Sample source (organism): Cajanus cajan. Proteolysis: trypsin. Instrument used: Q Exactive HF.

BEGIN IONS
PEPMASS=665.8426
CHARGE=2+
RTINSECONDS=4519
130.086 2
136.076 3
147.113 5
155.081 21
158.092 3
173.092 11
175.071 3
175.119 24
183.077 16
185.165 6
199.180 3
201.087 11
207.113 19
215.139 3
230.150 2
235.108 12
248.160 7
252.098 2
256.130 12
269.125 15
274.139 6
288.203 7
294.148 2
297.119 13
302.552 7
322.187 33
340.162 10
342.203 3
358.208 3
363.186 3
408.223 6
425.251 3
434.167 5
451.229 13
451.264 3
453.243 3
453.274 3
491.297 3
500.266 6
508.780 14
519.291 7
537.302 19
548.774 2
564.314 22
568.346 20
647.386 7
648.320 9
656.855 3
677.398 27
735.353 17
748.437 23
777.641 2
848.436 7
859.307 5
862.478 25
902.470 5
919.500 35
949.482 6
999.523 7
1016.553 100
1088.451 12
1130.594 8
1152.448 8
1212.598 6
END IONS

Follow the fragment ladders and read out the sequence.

For the precursor at m/z 665.8426 in charge state 2+, the neutral mass is 1329.671 Da.

y series read C-terminus first; origin at water plus a proton (19.018):
y1 175.119: +156.101 = R
y2 322.187: +147.068 = F
y3 451.229: +129.042 = E
y4 564.314: +113.085 = L/I
y5 677.398: +113.084 = L/I
y6 748.437: +71.039 = A
y7 862.478: +114.041 = N
y8 919.500: +57.022 = G
y9 1016.553: +97.053 = P
y10 1130.594: +114.041 = N
From the end of the y ladder to the whole peptide (MH+): 200.08 = a gap, perhaps A + E

Partial sequence: [200.08]NPGNALLEFR. L is written for L/I.

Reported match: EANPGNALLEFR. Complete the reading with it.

200.08 Da is EA, whose residues add up to 200.080.
Total: 1329.668 Da calculated, 1329.671 Da from the precursor.

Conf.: 99%
Fragment assignments: 175.12 is y1, 322.19 is y2, 451.23 is y3, 564.31 is y4, 677.40 is y5, 748.44 is y6, 862.48 is y7, 919.50 is y8, 1016.55 is y9, 508.78 is y9^2+, 1130.59 is y10, 201.09 is b2, 158.09 is y1-NH3, 902.47 is y8-NH3, 999.52 is y9-NH3, 500.27 is y9-NH3^2+, 183.08 is b2-H2O, 297.12 is b3-H2O, 173.09 is a2, 155.08 is internal-PG, 269.13 is internal-NPG, 340.16 is internal-ANPG, 453.24 is internal-PGNAL
Likely also present: SFFTISGEVDTK (2+, m/z 665.83): 147.11 is y1, 235.11 is b2, 248.16 is y2, 363.19 is y3, 648.32 is y6, 735.35 is y7, 848.44 is y8, 949.48 is y9